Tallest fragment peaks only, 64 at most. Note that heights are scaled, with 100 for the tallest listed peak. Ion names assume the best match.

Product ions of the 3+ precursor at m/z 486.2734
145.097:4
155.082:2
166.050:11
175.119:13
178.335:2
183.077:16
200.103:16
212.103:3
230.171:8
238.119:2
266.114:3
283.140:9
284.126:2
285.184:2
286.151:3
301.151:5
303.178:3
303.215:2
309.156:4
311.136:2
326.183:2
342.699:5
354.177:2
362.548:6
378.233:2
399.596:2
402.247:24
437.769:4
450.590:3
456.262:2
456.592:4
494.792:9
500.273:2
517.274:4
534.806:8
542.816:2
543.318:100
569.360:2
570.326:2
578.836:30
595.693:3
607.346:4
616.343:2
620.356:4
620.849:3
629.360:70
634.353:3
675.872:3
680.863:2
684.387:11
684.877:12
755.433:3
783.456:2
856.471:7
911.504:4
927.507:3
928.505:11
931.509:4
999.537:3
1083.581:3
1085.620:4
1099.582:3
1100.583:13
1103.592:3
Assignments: 175.119 -> y1+ +R, 303.178 -> y2+ +Q, 402.247 -> y3+ +V, 517.274 -> y4+ +D, 437.769 -> y5++ +K[TMT6plex], 494.792 -> y6++ +N, 1085.620 -> y7+ +P, 543.318 -> y7++, 578.836 -> y8++ +A, 629.360 -> y9++ +T, 200.103 -> b2+ +AQ, 301.151 -> b3+ +T, 286.151 -> y2-NH3+, 534.806 -> y7-NH3++, 570.326 -> y8-NH3++, 620.356 -> y9-H2O++, 620.849 -> y9-NH3++, 684.387 -> y10-H2O++, 684.877 -> y10-NH3++, 183.077 -> b2-NH3+, 283.140 -> b3-H2O+, 284.126 -> b3-NH3+, 354.177 -> b4-H2O+, 212.103 -> PN internal, 569.360 -> PNK[TMT6plex] internal, 783.456 -> PNK[TMT6plex]DV internal, 230.171 -> tag ion
Candidate: AQTAPNK[TMT6plex]DVQR
Match confidence: confident
Modified residues: a TMT 6/10/11-plex tag on K7 | Molecular formula: C58[13C]4H106N19[15N]O20 | Error: -0.9 ppm | Intensity explained: 73% | Bond coverage: 9 of 10 | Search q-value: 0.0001 | Species: Homo sapiens | Stretches of unproven order: A1-Q2

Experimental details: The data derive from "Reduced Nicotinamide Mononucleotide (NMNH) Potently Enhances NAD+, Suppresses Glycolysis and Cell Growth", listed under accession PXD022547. Sample: Homo sapiens. Sample details: material: cultured cells. For digestion, trypsin was used. Fragmentation was carried out by HCD, with Orbitrap Fusion Lumos as the instrument.